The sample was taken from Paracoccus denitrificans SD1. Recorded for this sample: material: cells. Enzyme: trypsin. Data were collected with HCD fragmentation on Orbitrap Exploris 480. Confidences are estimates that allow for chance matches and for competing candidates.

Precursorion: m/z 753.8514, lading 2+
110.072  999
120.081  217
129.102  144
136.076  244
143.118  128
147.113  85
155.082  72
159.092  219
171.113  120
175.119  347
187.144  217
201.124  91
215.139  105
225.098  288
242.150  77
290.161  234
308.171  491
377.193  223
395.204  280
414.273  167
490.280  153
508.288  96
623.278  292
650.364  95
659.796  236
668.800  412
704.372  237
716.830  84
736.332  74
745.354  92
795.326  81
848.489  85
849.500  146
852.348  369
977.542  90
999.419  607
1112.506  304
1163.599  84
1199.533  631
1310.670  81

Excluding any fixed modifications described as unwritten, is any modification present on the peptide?
No modifications to list.

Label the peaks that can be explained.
{"y1 +R": 175.119, "y4 +WMM": 623.278, "y6 +GD": 795.326, "y7 +G": 852.348, "y8 +F": 999.419, "y9 +I": 1112.506, "y10 +S": 1199.533, "y11^2 +H": 668.800, "b2 +AV": 171.113, "b3 +H": 308.171, "b4 +S": 395.204, "b5 +I": 508.288, "y11-H2O^2": 659.796, "b3-H2O": 290.161, "b4-H2O": 377.193, "b5-H2O": 490.280, "a2": 143.118, "internal SI": 201.124, "internal HS": 225.098, "immonium H": 110.072, "immonium F": 120.081, "immonium W": 159.092}

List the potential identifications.
AVHSIFGGDWMMR
Match probability: 99%

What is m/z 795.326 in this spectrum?
m/z 795.326 is y6: the last 6 residues (GDWMMR), charge 1+.

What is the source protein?
3,4-dihydroxy-2-butanone 4-phosphate synthase (ribB, A1B2B1), residues 227 to 239.